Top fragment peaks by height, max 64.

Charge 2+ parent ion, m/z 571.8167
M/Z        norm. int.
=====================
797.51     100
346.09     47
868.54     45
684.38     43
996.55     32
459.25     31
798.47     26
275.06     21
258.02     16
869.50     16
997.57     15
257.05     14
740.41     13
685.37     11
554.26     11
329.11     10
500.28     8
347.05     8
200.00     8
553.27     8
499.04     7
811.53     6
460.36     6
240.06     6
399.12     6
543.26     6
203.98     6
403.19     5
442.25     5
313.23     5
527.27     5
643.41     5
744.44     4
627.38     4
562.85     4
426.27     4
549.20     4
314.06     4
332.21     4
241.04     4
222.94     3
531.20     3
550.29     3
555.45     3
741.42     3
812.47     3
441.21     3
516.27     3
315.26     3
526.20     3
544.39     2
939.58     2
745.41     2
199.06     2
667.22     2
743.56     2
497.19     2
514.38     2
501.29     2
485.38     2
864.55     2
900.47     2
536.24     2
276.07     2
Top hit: [+57.0215]-ANRTALLAQQ
How sure: 0.65
Other contenders: -
What each peak is: 275.06 = y2, 346.09 = y3, 459.25 = y4, 643.41 = y6, 744.44 = y7, 900.47 = y8, 399.12 = b3, 500.28 = b4, 684.38 = b6, 797.51 = b7, 868.54 = b8, 996.55 = b9, 257.05 = y2-H2O, 258.02 = y2-NH3, 329.11 = y3-NH3, 441.21 = y4-H2O, 553.27 = b5-H2O, 554.26 = b5-NH3, 543.26 = a5, 562.85 = precursor-H2O++, 460.36 = y4 13C, 501.29 = b4 13C, 555.45 = b5-NH3 13C, 685.37 = b6 13C, 745.41 = y7 13C, 798.47 = b7 13C, 869.50 = b8 13C

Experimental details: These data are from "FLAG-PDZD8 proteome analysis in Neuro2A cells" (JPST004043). The biological material was derived from Mus musculus. Sample details: strain: Neuro2A; material: anti-FLAG immunoprecipitate from whole cell extract; extract: anti-FLAG affinity purification, SDS-PAGE. Proteins were subjected to digestion with trypsin. Source instrument: LTQ Orbitrap. Fragment masses are of low resolution, good to about 0.5 m/z.